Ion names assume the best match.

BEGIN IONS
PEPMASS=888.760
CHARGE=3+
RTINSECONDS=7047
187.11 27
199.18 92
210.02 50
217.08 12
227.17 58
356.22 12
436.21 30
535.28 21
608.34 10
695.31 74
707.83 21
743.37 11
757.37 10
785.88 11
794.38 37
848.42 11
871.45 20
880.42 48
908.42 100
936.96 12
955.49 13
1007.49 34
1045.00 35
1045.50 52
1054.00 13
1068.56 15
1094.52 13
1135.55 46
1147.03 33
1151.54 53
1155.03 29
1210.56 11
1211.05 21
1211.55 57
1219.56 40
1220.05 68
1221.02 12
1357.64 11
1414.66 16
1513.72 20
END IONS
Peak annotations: y4 (436.21); y5 +V (535.28); y6 +C[Carbamidomethyl] (695.31); y7 +V (794.38); y8 +N (908.42); y9 +V (1007.49); y10 +S (1094.52); y11 +G (1151.54); y21 2+ (1155.03); y22 2+ +E (1219.56); b2 +LL (227.17); b3 +E (356.22); b8 (955.49); b9 +L (1068.56); b11 +C[Carbamidomethyl]E (1357.64); b12 +G (1414.66); b12 2+ (707.83); b13 +V (1513.72); b13 2+ (757.37); b14 2+ +G (785.88); a2 (199.18); internal SV (187.11)
Proposed sequence: LLEGEEQRLC[Carbamidomethyl]EGVGSVNVC[Carbamidomethyl]VSSSR
Estimated confidence: 99%
Mods: carbamidomethylation on C10 and carbamidomethylation on C19 | Chemical formula: C107H182N34O41S2 | Calculated monoisotopic mass: 2663.2643 Da | Cleavages seen: 14 of 23 | Order taken from the database: G4-R8, C10-E11, S21-R24

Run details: The study's record names Homo sapiens and Mus musculus. Digestion was done with trypsin. Data acquired on Q Exactive.